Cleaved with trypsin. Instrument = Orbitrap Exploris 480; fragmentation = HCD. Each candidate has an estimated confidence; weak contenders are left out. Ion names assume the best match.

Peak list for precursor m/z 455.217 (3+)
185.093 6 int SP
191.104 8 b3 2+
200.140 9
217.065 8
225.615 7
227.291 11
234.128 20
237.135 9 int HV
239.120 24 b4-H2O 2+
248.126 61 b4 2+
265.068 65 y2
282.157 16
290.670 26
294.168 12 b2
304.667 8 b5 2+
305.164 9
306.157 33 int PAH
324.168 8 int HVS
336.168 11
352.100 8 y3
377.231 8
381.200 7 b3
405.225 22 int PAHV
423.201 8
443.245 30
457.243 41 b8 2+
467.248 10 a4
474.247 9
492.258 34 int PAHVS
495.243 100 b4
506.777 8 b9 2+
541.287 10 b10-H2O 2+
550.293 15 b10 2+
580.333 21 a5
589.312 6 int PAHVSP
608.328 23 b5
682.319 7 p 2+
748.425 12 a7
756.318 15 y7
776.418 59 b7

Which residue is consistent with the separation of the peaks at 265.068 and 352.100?
With a residue mass of 87.032, serine (S) matches the gap of 87.032.

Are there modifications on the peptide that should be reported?
Yep: methylthio (MMTS) blocking on C12.

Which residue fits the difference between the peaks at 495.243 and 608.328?
Measured gap 113.085 versus residue mass 113.084: a match to leucine or isoleucine (L/I).

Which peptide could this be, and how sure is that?
RHSNIPAHVSPC(mmts)
Assignment confidence: 0.99

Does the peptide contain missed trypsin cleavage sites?
Uncut after R1; total 1.